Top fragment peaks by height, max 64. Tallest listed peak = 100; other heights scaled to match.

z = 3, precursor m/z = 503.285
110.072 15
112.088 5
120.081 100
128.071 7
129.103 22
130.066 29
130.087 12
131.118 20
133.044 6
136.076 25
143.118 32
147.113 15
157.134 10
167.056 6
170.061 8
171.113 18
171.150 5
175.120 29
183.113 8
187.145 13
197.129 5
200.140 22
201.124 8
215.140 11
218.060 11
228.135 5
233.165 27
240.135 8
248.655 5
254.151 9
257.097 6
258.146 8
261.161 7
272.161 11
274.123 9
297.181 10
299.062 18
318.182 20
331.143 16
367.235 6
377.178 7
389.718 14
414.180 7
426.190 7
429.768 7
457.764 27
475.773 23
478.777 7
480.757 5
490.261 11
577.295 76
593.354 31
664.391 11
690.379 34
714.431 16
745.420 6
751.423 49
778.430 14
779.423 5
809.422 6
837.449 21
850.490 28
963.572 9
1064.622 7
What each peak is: imm H at 110.072, imm R-NH3 at 112.088, imm C(cam) at 133.044, y1 at 175.120, internal VSA-H2O at 240.135, y4++ at 248.655, internal GLT-H2O at 254.151, internal VSA at 258.146, internal GLT at 272.161, b2 at 274.123, y5++ at 297.181, b3 at 331.143, y5 at 593.354, y6 at 664.391, y7 at 751.423, y8 at 850.490, y9 at 963.572, y10 at 1064.622
Proposed sequence: IC[Carbamidomethyl]GLTLVSAPHLAR 99%
Formula: C66H114N20O18S
Cleavages seen: 10 of 13
Residues the ladder does not order: I1-C2, H11-A13
Likely also present: GLFISISDR/2 at m/z 504.28, with b2 at 171.113, b3 at 318.182, y3 at 377.178, y4 at 490.261, y5 at 577.295, y6 at 690.379, y7 at 837.449

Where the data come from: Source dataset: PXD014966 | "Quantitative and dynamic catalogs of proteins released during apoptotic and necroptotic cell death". Species: Homo sapiens. Sample details: treatment: vehicle (DMSO); time: 7 h; method: label-free. Proteins were cut into peptides with trypsin. Peptide fragmentation: HCD.